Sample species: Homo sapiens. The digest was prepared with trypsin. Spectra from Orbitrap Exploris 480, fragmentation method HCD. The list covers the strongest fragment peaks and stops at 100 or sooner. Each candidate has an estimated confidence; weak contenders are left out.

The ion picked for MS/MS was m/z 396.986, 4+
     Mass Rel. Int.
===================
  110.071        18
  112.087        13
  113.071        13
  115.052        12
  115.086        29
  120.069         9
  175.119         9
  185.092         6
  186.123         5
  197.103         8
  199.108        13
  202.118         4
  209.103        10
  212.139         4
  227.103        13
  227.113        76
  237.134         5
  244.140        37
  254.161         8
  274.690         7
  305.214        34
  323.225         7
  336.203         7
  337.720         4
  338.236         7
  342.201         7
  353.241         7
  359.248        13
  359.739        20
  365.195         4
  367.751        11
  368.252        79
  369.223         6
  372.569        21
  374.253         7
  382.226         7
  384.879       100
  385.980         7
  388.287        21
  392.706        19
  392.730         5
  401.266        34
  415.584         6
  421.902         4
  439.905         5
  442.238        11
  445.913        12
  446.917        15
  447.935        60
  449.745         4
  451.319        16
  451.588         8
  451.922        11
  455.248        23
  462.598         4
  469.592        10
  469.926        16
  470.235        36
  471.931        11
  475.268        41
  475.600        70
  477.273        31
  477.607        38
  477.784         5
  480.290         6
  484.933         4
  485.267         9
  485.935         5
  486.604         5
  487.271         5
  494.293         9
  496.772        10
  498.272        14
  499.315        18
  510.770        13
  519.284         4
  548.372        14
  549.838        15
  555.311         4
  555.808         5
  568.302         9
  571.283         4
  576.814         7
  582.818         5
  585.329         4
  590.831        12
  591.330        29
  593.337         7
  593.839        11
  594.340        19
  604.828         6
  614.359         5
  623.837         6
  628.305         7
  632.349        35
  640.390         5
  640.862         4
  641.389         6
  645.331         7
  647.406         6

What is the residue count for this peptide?
Residue count: 11.

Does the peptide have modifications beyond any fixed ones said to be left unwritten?
Yes, the peptide bears a TMTpro tag on K11.

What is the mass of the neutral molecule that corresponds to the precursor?
1583.915 Da. Working: subtract the proton mass 1.00728 from the m/z, then multiply by 4.

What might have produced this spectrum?
SRPETGRPRPK(+304.21) [0.99]

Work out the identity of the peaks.
  112.087 Imm-R-NH3
  227.113 b2-NH3
  244.140 b2
  274.690 y2++
  305.214 whole tag
  336.203 y9++++
  372.569 y7+++
  392.706 b7++
  392.730 precursor-NH3++++
  401.266 y4++
  415.584 y8+++
  442.238 a4
  447.935 y9+++
  451.319 y1
  470.235 b4
  499.315 y6-NH3++
  510.770 b9-NH3++
  519.284 b9++
  548.372 y2
  549.838 y7-NH3++
  571.283 b5
  614.359 y8-NH3++
  628.305 b6